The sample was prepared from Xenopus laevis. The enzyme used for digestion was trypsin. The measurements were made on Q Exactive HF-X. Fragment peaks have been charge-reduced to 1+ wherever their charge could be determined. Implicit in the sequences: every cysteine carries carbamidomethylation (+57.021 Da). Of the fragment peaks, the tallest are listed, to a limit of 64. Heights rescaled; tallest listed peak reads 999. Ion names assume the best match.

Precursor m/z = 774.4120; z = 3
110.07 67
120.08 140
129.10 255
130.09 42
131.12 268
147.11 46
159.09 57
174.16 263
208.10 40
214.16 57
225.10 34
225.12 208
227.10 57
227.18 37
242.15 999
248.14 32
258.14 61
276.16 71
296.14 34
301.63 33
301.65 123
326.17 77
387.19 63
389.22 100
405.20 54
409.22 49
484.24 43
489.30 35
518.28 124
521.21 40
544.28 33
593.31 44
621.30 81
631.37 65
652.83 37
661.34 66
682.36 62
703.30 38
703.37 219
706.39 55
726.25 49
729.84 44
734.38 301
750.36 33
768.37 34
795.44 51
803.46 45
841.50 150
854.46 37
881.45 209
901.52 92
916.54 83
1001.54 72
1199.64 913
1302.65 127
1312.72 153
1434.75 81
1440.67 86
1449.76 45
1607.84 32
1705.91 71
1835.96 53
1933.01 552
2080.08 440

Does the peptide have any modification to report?
No, none to report.

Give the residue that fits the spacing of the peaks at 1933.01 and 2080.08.
The residue mass of phenylalanine (F) is 147.07, which matches the gap of 147.07.

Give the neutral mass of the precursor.
A neutral mass of 2320.214 Da follows from (m/z − 1.00728) × 3.

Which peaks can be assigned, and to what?
110.07 → H immonium
120.08 → F immonium
129.10 → y1-H2O
130.09 → y1-NH3
147.11 → y1
214.16 → a2
225.10 → int(SH)
225.12 → b2-NH3
227.10 → int(PE)
227.18 → int(LI)
242.15 → b2
258.14 → y2-H2O
276.16 → y2
296.14 → int(ASH)
326.17 → int(PEV)
387.19 → y3-H2O
389.22 → b3
405.20 → y3
409.22 → int(ASHL)
484.24 → int(PEVAS)
518.28 → y4
621.30 → int(PEVASH)
631.37 → y5
682.36 → int(PTCPLI)
841.50 → y7
1001.54 → y8
1199.64 → y10
1312.72 → y11
1607.84 → y14
1835.96 → y16
1933.01 → y17
2080.08 → y18

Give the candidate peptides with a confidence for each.
1. IQFPEVASHLPTCPLIIEEK	very high, 99%

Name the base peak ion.
m/z 242.15 is assigned as b2, that is, the first 2 residues (IQ), charge 1+.